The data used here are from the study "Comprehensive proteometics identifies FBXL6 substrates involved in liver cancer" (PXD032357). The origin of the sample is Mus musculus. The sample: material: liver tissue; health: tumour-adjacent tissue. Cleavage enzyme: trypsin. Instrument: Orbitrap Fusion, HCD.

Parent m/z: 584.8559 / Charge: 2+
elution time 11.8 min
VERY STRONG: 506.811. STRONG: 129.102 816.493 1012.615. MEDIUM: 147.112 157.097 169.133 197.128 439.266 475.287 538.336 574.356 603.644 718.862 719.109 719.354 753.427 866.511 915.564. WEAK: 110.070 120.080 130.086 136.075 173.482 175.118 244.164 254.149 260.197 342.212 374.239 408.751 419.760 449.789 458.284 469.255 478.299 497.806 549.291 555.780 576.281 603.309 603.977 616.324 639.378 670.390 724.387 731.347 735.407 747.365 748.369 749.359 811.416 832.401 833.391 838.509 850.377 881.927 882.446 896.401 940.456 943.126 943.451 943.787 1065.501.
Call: GVPVK[GG]VTNIK - almost certain
Modified residues: a diglycine remnant of ubiquitin on K5 | Monoisotopic mass: 1167.6976 Da | Intensity explained: 72% | Bond coverage: 8 of 9
Annotation:
- 147.112: y1
- 260.197: y2
- 374.239: y3
- 475.287: y4
- 574.356: y5
- 816.493: y6
- 408.751: y6²⁺
- 915.564: y7
- 458.284: y7²⁺
- 1012.615: y8
- 506.811: y8²⁺
- 157.097: b2
- 254.149: b3
- 130.086: y1-NH3
- 497.806: y8-H2O²⁺
- 129.102: a2
- 169.133: int(VP-CO)
- 197.128: int(VP)
- 342.212: int(VK[GG])
- 439.266: int(PVK[GG])
- 538.336: int(VPVK[GG])
- 639.378: int(PVK[GG]VT)
- 753.427: int(PVK[GG]VTN)